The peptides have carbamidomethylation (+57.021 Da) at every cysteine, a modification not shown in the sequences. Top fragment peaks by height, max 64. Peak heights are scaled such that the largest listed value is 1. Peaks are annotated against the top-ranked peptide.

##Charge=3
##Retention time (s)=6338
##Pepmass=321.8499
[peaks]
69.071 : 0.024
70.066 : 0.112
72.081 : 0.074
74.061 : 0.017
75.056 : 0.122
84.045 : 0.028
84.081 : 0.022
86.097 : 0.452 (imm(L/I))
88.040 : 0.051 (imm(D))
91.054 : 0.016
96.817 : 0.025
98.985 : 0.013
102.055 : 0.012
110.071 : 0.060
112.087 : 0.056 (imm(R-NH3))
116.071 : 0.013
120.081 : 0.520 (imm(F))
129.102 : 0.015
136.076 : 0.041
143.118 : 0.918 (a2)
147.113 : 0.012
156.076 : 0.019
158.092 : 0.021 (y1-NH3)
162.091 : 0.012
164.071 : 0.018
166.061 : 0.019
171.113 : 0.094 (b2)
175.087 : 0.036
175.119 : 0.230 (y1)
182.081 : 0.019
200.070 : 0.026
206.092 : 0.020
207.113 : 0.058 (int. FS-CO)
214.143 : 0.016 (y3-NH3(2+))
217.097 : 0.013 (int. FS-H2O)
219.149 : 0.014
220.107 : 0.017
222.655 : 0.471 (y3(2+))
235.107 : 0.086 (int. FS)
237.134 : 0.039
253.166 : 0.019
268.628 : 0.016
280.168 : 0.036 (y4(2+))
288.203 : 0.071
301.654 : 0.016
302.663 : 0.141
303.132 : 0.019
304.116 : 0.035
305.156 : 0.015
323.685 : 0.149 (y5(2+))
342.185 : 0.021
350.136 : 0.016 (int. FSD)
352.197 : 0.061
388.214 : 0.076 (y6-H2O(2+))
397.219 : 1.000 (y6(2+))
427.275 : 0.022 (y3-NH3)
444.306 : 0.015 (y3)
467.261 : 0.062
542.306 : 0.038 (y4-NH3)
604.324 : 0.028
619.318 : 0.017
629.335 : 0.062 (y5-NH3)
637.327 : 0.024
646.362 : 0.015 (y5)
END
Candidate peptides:
1. GIFSDLRR (prob. 99%)
Molecular formula: C42H70N14O12
Calculated mass: 962.5298 Da
Precursor error: -2.0 ppm
Share of listed intensity explained: 76%
Bond coverage: 5 of 7
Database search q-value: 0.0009
Measured neutral mass: 962.528 Da
Order not fixed by the main ion series: G1-I2, L6-R7

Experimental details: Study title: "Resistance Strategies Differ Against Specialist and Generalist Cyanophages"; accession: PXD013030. Experimental condition: organism: Synechococcus; treatment: cyanophage infection. Proteins were subjected to digestion with trypsin. MS/MS on Q Exactive, fragmentation by HCD.